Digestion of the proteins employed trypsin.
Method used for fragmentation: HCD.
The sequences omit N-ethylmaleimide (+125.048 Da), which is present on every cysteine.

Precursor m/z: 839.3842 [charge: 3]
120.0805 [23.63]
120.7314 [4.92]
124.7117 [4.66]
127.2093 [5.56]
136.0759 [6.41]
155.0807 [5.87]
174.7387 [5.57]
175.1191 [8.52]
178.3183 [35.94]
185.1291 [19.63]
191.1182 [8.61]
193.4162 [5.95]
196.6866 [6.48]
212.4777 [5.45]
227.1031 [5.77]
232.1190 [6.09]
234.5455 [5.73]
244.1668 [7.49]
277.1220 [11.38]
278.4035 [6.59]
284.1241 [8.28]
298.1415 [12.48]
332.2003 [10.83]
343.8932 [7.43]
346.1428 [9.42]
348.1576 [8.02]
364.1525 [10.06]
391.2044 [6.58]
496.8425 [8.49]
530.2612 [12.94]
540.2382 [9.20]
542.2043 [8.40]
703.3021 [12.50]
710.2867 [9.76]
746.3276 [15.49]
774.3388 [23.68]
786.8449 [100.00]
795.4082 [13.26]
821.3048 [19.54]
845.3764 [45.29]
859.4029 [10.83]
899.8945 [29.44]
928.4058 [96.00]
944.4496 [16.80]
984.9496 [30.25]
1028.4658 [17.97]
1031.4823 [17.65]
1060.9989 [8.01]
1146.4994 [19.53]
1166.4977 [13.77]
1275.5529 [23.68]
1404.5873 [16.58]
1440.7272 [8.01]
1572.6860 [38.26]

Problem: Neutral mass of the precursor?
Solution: Taking the proton mass 1.00728 off the m/z and then multiplying by 3 gives 2515.131 Da.

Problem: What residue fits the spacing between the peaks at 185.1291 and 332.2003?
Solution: A gap of 147.0712 fits phenylalanine (F), residue mass 147.0684.

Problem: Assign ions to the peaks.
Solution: y1 +R at 175.1191 | y3 +CH at 540.2382 | y4 +Y at 703.3021 | y5 +A at 774.3388 | y6 +A at 845.3764 | y7 +V at 944.4496 | y8 +S at 1031.4823 | y9 +D at 1146.4994 | y10 +E at 1275.5529 | y11 +E at 1404.5873 | y13++ +PA at 786.8449 | y15++ +PE at 899.8945 | y16++ +G at 928.4058 | y17++ +I at 984.9496 | y18++ +S at 1028.4658 | b2 +IA at 185.1291 | b3 +F at 332.2003 | b5-H2O at 530.2612 | int(GP) at 155.0807 | int(PE) at 227.1031 | int(FE) at 277.1220 | int(GPE) at 284.1241 | int(EPA) at 298.1415 | int(FES-H2O) at 346.1428 | int(AFE) at 348.1576 | int(FES) at 364.1525 | F immonium at 120.0805 | Y immonium at 136.0759

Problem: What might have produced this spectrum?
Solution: {"IAFESIGPEPAEEDSVAAYCHR": "almost certain, 99%"}

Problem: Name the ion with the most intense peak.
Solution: The peak at m/z 786.8449 is y13++: the last 13 residues (PAEEDSVAAYCHR), charge 2+.

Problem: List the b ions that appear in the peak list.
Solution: b2 and b3.

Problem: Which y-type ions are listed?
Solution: y1, y3, y4, y5, y6, y7, y8, y9, y10, y11, y13, y15, y16, y17 and y18.